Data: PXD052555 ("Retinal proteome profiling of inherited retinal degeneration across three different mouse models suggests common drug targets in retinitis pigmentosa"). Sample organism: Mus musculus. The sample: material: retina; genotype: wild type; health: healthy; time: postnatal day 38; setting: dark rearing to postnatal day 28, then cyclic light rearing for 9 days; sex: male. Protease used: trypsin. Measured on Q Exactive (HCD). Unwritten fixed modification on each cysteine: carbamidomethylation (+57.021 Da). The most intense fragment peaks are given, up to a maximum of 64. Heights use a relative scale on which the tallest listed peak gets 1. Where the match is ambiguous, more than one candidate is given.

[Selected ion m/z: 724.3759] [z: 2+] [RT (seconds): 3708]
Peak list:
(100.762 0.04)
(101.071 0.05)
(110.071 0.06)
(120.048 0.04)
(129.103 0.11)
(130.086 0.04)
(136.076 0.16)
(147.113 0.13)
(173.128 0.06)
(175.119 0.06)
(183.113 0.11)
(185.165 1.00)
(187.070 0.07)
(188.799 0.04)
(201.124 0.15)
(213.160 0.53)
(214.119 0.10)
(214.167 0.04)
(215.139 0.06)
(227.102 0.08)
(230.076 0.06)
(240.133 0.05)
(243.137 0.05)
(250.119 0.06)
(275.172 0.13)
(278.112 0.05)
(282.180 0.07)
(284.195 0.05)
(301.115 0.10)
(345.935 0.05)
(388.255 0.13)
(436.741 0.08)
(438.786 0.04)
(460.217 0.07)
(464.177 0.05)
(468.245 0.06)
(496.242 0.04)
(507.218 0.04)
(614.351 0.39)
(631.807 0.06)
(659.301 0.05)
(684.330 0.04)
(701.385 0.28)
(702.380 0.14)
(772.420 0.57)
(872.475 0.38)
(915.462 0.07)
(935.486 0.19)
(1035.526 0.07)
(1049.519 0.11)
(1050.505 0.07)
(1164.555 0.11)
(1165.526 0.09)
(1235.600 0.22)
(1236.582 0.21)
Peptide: LVADNYASPELGAK
Confidence: 0.99
Other candidates: none in contention
Mods: none
Calculated mass: 1446.7355 Da
Precursor mass error: +1.2 ppm
Intensity explained: 68%
Cleavages seen: 10 of 13
Precursor neutral mass: 1446.737 Da
Stretches of unproven order: L1-V2, P9-E10, G12-A13
Marked peaks: 129.10: y1-H2O | 130.09: y1-NH3 | 136.08: immonium Y | 147.11: y1 | 185.17: a2 | 187.07: int(AD) | 201.12: y2-NH3 | 213.16: b2 | 227.10: int(PE) | 230.08: int(DN) | 250.12: int(NY-CO) | 275.17: y3 | 278.11: int(NY) | 284.20: b3 | 301.12: int(ADN) | 388.26: y4 | 464.18: int(ADNY) | 468.25: y9++ | 496.24: b5-NH3 | 614.35: y6 | 659.30: b6-NH3 | 701.39: y7 | 772.42: y8 | 935.49: y9 | 1049.52: y10 | 1164.56: y11 | 1235.60: y12